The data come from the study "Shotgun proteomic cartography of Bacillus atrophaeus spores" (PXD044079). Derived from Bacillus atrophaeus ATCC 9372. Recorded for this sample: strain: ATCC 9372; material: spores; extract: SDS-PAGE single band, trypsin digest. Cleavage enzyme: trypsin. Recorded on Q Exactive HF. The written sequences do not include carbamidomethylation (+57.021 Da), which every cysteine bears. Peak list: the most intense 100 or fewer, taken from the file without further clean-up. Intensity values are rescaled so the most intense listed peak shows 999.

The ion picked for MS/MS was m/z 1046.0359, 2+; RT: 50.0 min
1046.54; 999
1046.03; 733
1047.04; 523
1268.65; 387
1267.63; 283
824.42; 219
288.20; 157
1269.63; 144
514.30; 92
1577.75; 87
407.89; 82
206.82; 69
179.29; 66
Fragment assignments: 288.20 y2 | 514.30 y4 | 824.42 b9 | 1267.63 y10 | 1577.75 b15
Candidate peptides: {"LATSGVSAHPQHEVYPEIR": "60%", "none of these": "40%"}
Observed mass: 2090.057 Da